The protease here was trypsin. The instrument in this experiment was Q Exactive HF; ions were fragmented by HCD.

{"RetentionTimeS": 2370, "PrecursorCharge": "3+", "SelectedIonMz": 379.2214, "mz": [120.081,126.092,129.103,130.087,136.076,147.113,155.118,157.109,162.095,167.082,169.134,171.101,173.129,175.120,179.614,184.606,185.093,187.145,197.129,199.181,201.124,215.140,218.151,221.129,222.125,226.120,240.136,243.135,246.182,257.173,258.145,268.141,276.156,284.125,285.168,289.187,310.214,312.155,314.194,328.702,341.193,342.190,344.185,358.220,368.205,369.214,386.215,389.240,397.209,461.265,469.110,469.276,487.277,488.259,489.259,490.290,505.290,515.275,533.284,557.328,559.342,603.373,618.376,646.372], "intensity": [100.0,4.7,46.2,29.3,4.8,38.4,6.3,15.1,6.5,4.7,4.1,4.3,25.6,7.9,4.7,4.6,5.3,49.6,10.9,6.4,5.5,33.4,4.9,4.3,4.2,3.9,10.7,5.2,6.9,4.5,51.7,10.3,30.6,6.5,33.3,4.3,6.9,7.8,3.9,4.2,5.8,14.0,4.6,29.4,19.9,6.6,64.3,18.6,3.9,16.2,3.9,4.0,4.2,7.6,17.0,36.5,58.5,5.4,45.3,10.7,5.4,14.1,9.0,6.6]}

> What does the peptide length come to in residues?
It contains 9 residues.

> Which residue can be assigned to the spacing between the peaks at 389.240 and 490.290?
The two peaks differ by 101.050; this matches threonine (T), residue mass 101.048.

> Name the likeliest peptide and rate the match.
1. RQTFITLEK, 0.99

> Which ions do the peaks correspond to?
120.081  Imm-F
129.103  y1-18
130.087  y1-17
147.113  y1
184.606  b3-18(2+)
187.145  internal IT-28
197.129  internal IT-18
215.140  internal IT
243.135  internal LE
257.173  a2
258.145  y2-18
268.141  b2-17
276.156  y2
285.168  b2
344.185  internal TLE
358.220  a3
368.205  b3-18
386.215  b3
389.240  y3
490.290  y4
505.290  a4
515.275  b4-18
533.284  b4
603.373  y5
618.376  a5
646.372  b5

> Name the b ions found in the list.
b2, b3, b4 and b5.

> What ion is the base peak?
That's Imm-F at m/z 120.081, in other words the immonium ion of phenylalanine.

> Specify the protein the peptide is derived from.
Telomere-associated protein RIF1 (RIF1, Q5UIP0), residues 1218 to 1226.